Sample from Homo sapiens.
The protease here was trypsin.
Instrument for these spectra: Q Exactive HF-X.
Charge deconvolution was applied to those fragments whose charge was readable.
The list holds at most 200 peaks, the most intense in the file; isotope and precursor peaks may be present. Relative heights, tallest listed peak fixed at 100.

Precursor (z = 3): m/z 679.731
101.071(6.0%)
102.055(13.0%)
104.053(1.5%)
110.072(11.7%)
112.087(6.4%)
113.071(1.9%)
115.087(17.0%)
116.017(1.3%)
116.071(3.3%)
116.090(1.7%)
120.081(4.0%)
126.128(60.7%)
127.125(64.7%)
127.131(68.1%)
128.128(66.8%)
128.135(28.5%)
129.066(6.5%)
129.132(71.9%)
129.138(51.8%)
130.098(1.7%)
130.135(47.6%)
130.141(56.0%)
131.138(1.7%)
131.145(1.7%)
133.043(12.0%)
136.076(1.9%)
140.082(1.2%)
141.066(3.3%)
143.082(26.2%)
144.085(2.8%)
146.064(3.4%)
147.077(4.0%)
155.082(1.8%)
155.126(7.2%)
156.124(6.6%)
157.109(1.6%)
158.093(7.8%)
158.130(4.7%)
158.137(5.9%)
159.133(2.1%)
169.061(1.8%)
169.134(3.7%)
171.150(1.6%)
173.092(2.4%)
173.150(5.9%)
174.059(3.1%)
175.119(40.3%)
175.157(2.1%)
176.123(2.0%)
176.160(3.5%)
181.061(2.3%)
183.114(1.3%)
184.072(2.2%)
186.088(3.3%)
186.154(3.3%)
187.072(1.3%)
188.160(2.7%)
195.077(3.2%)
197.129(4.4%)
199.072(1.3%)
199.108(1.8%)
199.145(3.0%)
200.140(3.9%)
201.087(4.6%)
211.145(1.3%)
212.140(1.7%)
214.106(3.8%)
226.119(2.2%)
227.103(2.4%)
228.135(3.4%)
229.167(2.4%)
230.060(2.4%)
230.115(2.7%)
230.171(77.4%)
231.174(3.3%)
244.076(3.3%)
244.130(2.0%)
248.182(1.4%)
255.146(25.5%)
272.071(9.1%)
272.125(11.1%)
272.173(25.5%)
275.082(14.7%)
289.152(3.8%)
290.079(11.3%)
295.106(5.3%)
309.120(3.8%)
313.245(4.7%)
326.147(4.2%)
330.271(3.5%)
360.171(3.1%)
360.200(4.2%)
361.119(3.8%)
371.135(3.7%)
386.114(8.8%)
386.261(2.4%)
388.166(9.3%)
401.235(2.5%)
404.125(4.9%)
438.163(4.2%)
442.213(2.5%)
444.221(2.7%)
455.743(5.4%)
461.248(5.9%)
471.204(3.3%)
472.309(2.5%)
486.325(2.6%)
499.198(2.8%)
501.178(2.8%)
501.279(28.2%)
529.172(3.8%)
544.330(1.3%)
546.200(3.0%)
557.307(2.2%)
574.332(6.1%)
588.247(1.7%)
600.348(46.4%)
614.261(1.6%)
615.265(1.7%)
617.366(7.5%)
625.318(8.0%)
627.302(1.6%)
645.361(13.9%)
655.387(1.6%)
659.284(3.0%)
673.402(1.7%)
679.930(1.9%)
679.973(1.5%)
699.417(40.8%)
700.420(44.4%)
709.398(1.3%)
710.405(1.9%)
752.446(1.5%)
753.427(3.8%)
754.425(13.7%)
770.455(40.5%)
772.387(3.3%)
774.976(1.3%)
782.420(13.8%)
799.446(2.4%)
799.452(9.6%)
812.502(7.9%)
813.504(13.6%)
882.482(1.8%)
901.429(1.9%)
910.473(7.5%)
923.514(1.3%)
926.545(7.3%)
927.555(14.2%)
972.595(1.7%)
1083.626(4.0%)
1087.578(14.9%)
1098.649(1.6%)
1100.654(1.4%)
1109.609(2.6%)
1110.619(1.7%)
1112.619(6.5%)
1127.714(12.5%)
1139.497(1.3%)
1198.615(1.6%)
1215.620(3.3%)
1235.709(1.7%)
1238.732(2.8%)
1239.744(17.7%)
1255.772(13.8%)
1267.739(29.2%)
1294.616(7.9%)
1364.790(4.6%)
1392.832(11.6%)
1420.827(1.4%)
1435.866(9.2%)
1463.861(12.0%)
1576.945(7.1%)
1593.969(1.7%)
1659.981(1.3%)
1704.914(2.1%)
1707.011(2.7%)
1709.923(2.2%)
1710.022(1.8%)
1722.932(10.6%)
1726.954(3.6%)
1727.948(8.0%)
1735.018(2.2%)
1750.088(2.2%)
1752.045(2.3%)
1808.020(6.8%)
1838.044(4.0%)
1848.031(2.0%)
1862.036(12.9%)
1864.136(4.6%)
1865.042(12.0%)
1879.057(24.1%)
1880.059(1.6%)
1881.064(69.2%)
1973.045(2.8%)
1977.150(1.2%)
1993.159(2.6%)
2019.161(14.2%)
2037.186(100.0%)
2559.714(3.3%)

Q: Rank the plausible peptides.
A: (ac)-MNK(tmt)HQK(tmt)PVLTGQR (confidence 0.99)

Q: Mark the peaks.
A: 175.12 y1, 360.20 y3, 461.25 y4, 574.33 y5, 673.40 y6, 770.46 y7, 1127.71 y8, 1255.77 y9, 1392.83 y10, 1750.09 y11, 1864.14 y12, 174.06 b1, 645.36 b3, 782.42 b4, 910.47 b5, 455.74 b5++, 1267.74 b6, 1364.79 b7, 1463.86 b8, 1576.95 b9, 1735.02 b11, 157.11 y1-H2O, 158.09 y1-NH3, 444.22 y4-NH3, 557.31 y5-NH3, 655.39 y6-H2O, 752.45 y7-H2O, 753.43 y7-NH3, 1659.98 b10-H2O, 146.06 a1, 617.37 a3, 754.43 a4, 882.48 a5, 1239.74 a6, 1435.87 a8, 1707.01 a11, 2037.19 precursor, 101.07 imm(Q), 104.05 imm(M), 110.07 imm(H), 112.09 imm(R-NH3), 230.17 intact tag, 126.13 reporter ion, 127.13 reporter ion, 127.13 reporter ion, 128.13 reporter ion, 128.14 reporter ion, 129.13 reporter ion, 129.14 reporter ion, 130.14 reporter ion, 130.14 reporter ion, 131.14 reporter ion, 131.15 reporter ion, 176.12 y1 M+1, 231.17 intact tag M+1

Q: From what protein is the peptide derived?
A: eIF5-mimic protein 1 (BZW2, Q9Y6E2), residues 1 to 13.

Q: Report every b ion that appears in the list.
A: b1, b3, b4, b5, b6, b7, b8, b9 and b11.